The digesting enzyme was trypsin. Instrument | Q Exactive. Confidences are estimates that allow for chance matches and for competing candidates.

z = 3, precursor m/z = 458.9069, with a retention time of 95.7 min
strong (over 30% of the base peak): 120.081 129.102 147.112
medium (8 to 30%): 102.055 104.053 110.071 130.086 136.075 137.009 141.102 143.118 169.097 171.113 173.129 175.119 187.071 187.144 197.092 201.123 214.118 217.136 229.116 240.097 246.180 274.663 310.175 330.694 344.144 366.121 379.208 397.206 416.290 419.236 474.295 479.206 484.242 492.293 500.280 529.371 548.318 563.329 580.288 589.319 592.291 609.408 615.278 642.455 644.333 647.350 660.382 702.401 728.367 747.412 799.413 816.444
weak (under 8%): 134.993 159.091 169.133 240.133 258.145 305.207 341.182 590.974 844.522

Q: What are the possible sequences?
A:
1) KVNTGFLMSSYK (0.99)

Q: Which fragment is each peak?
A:
147.112 y1
310.175 y2
397.206 y3
484.242 y4
615.278 y5
728.367 y6
500.280 b5
647.350 b6
129.102 y1-H2O
130.086 y1-NH3
104.053 imm. M
120.081 imm. F
136.075 imm. Y
Probably co-isolated: GLSPALGFR [z=2] - b2 171.113, y1 175.119, b3 258.145, y3 379.208, y4 492.293, y5 563.329, y6 660.382, y7 747.412